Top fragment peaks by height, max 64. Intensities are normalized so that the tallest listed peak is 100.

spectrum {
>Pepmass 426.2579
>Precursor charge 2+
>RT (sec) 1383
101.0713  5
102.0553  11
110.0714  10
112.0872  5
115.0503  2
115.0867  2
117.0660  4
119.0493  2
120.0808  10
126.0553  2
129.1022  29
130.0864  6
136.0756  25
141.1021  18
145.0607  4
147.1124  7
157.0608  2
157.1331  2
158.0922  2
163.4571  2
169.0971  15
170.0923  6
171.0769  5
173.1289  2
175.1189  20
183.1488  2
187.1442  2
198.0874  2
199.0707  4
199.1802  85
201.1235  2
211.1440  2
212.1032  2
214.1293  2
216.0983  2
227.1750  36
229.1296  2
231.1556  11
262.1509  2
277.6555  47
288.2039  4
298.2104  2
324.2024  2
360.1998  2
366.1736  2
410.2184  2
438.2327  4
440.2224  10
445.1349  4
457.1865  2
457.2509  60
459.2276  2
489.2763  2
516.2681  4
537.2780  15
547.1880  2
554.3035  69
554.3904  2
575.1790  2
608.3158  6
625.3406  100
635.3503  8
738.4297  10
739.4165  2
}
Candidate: LLAPGQPR [95%]
Mods: none
Formula: C38H66N12O10
Theoretical neutral mass: 850.5025 Da
Precursor error: -1.5 ppm
Intensity explained: 71%
Cleavages seen: 5 of 7
Neutral mass: 850.501 Da
Order taken from the database: G5-P7
Annotation:
101.0713 Q immonium
112.0872 R-NH3 immonium
141.1021 internal-AP-CO
158.0922 y(1)-NH3
169.0971 internal-AP
175.1189 y(1)
199.1802 a(2)
227.1750 b(2)
229.1296 y(4)++
277.6555 y(5)++
298.2104 b(3)
440.2224 y(4)-NH3
457.2509 y(4)
537.2780 y(5)-NH3
554.3035 y(5)
608.3158 y(6)-NH3
625.3406 y(6)
738.4297 y(7)

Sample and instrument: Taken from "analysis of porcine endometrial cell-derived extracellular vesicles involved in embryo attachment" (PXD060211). Source organism: Sus scrofa domesticus. Sample conditions: strain: primary endometrial cells; material: extracellular vesicles from cell culture medium; medium: DMEM without fetal bovine serum. Digestion protease: trypsin. The instrument used was Q Exactive.